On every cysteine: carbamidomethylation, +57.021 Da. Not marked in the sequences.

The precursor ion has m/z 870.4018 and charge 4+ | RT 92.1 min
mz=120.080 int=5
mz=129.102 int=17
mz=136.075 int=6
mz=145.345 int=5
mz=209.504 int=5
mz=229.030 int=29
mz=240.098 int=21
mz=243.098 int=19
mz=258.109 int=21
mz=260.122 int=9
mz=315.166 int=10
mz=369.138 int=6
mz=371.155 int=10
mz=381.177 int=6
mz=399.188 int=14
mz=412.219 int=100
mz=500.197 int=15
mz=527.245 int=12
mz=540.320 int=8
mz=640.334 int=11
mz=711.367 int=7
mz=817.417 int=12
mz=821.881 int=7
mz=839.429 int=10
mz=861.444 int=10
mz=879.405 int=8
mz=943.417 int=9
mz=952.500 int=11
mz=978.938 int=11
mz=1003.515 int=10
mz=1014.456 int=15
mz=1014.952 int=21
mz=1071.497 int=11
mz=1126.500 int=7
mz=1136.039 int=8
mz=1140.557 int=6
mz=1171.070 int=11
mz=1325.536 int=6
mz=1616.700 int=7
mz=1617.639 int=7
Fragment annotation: y3 = 315.166 | y4 = 412.219 | y5 = 540.320 | y7 = 817.417 | y9 = 1003.515 | y10 = 1140.557 | y14²⁺ = 821.881 | y16²⁺ = 943.417 | y17²⁺ = 978.938 | y18²⁺ = 1014.456 | b2 = 243.098 | b3 = 371.155 | b4 = 500.197 | y20-NH3²⁺ = 1126.500 | int(EQ-H2O) = 240.098 | int(EQ) = 258.109 | int(EPTA) = 399.188 | int(PTAEQ) = 527.245 | int(PTAEQL) = 640.334 | immonium Y = 136.075 | y18²⁺ iso1 = 1014.952
Peptide call: [Acetyl]-AEQEPTAEQLAQIAAENEEDEHSVNYKPPAQ [0.90]
PTMs: acetylation on the N-terminus
Error: -0.8 ppm
Protein: Rho GDP-dissociation inhibitor 1 (ARHGDIA, P52565)
Protein positions: 2-32
Order taken from the database: A1-E2, P5-I13, E16-N17, E18-E21, S23-V24, N25-Y26, P29-Q31

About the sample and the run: In terms of species, the sample is from Homo sapiens. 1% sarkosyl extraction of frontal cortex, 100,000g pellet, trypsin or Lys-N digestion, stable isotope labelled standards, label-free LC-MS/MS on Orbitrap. Digestion: Lys-N. Acquisition: HCD on Orbitrap Eclipse.